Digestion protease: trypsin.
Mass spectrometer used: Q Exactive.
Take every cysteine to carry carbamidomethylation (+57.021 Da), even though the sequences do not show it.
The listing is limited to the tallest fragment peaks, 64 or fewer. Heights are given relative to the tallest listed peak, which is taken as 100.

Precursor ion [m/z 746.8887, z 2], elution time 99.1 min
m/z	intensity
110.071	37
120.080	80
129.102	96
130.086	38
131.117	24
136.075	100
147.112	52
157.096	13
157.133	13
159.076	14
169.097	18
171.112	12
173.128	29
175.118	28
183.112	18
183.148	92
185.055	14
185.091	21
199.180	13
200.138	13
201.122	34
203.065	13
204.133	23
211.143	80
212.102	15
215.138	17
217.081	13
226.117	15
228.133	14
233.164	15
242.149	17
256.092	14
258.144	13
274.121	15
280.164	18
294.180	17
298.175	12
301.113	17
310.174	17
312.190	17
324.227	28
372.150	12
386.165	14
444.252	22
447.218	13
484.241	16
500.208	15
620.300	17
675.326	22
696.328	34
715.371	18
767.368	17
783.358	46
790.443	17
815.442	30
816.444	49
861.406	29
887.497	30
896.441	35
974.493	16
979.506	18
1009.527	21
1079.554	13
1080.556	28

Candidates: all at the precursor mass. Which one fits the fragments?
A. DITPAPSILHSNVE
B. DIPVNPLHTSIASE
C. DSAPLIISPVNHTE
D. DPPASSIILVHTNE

C, which is DSAPLIISPVNHTE. b and y ions with a match: 0 for A, 0 for B, 8 for C and 1 for D.

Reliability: 99%
Labelled peaks:
y7	783.358
imm(H)	110.071
y8	896.441
y6	696.328
y9	1009.527
b5	484.241
y4	500.208
b3-H2O	256.092
b2-H2O	185.055
y3	386.165
b2	203.065